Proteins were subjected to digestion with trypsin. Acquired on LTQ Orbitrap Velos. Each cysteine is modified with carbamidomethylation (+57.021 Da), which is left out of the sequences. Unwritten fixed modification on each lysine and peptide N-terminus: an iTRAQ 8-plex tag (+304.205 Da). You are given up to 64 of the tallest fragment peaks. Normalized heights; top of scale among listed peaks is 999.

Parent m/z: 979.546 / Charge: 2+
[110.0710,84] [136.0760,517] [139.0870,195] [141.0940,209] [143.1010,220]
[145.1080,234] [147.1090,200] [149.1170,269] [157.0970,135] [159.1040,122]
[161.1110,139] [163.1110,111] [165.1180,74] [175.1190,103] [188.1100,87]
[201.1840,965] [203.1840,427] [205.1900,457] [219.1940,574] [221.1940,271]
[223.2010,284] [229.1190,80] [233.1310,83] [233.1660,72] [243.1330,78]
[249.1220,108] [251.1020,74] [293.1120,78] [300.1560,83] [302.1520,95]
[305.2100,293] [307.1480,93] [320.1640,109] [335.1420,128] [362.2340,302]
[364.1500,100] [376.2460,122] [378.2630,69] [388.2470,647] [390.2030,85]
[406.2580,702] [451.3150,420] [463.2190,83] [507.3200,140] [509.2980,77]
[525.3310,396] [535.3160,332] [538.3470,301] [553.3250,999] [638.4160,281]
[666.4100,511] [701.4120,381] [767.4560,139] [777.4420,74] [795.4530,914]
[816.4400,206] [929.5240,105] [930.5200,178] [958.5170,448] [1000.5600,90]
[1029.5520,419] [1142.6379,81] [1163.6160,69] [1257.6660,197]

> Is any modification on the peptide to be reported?
No reportable modification.

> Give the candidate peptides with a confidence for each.
TFIEYAIDYSK (prob. 0.99)

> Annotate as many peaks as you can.
136.0760 = Y immonium, 229.1190 = internal ID, 243.1330 = internal IE, 251.1020 = internal YS, 293.1120 = internal EY, 300.1560 = internal AID, 305.2100 = cleaved tag, 364.1500 = internal EYA, 378.2630 = a_1, 390.2030 = internal FIE, 406.2580 = b_1, 451.3150 = y_1, 463.2190 = internal YAID, 525.3310 = a_2, 535.3160 = b_2-H2O, 538.3470 = y_2, 553.3250 = b_2, 638.4160 = a_3, 666.4100 = b_3, 701.4120 = y_3, 767.4560 = a_4, 777.4420 = b_4-H2O, 795.4530 = b_4, 816.4400 = y_4, 929.5240 = y_5, 930.5200 = a_5, 958.5170 = b_5, 1000.5600 = y_6, 1029.5520 = b_6, 1142.6379 = b_7, 1163.6160 = y_7, 1257.6660 = b_8

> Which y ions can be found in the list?
y1, y2, y3, y4, y5, y6 and y7.

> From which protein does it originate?
Enoyl-[acyl-carrier-protein] reductase (NADH) (PTTT1_LOCUS28402, A0A8J9S8F9), residues 243 to 253.

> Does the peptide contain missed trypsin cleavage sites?
None present.